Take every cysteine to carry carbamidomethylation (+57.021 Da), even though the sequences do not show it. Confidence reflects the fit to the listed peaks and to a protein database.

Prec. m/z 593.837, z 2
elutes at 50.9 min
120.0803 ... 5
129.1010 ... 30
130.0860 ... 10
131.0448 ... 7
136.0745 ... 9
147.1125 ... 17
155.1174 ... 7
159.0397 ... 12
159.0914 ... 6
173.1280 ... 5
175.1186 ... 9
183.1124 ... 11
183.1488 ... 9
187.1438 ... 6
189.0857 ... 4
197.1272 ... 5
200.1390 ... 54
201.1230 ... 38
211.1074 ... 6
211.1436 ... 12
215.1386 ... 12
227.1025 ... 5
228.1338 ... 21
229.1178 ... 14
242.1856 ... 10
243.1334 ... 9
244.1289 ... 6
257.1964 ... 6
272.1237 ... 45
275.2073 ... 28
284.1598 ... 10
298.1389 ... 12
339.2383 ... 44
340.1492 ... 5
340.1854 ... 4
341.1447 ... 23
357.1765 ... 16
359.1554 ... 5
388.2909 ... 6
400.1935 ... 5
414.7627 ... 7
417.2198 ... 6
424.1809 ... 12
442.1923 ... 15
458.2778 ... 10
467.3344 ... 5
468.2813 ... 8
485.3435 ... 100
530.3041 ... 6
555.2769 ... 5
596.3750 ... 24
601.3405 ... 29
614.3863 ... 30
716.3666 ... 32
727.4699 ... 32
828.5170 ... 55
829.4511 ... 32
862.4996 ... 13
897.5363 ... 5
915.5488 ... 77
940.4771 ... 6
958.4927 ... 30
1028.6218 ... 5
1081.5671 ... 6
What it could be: {"[Carbamyl]-DLSTIEPLKK": 0.60, "[Carbamyl]-DISTLEPLKK": 0.35}
Fragment assignments for the first candidate:
120.0803 ... 5 "?"
129.1010 ... 30 "y1-H2O"
130.0860 ... 10 "y1-NH3"
131.0448 ... 7 "a1"
136.0745 ... 9 "?"
147.1125 ... 17 "y1"
155.1174 ... 7 "?"
159.0397 ... 12 "b1"
159.0914 ... 6 "?"
173.1280 ... 5 "int LS-CO"
175.1186 ... 9 "?"
183.1124 ... 11 "int LS-H2O"
183.1488 ... 9 "int PL-CO"
187.1438 ... 6 "int TI-CO"
189.0857 ... 4 "int ST"
197.1272 ... 5 "int TI-H2O"
200.1390 ... 54 "?"
201.1230 ... 38 "int LS"
211.1074 ... 6 "?"
211.1436 ... 12 "int PL"
215.1386 ... 12 "int TI"
227.1025 ... 5 "int EP"
228.1338 ... 21 "?"
229.1178 ... 14 "?"
242.1856 ... 10 "int LK"
243.1334 ... 9 "int IE"
244.1289 ... 6 "a2"
257.1964 ... 6 "y2-H2O"
272.1237 ... 45 "b2"
275.2073 ... 28 "y2"
284.1598 ... 10 "?"
298.1389 ... 12 "?"
339.2383 ... 44 "int PLK"
340.1492 ... 5 "?"
340.1854 ... 4 "int IEP"
341.1447 ... 23 "b3-H2O"
357.1765 ... 16 "?"
359.1554 ... 5 "b3"
388.2909 ... 6 "y3"
400.1935 ... 5 "?"
414.7627 ... 7 "y7++"
417.2198 ... 6 "?"
424.1809 ... 12 "?"
442.1923 ... 15 "b4-H2O"
458.2778 ... 10 "y8++"
467.3344 ... 5 "y4-H2O"
468.2813 ... 8 "int EPLK"
485.3435 ... 100 "y4"
530.3041 ... 6 "?"
555.2769 ... 5 "b5-H2O"
596.3750 ... 24 "y5-H2O"
601.3405 ... 29 "?"
614.3863 ... 30 "y5"
716.3666 ... 32 "?"
727.4699 ... 32 "y6"
828.5170 ... 55 "y7"
829.4511 ... 32 "?"
862.4996 ... 13 "?"
897.5363 ... 5 "y8-H2O"
915.5488 ... 77 "y8"
940.4771 ... 6 "?"
958.4927 ... 30 "?"
1028.6218 ... 5 "?"
1081.5671 ... 6 "?"

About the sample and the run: Species of origin: Homo sapiens. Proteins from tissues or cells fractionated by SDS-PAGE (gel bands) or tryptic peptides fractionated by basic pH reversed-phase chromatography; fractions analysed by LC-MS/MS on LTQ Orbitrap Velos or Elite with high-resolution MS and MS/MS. Proteins were cut into peptides with trypsin. Peptide fragmentation: HCD.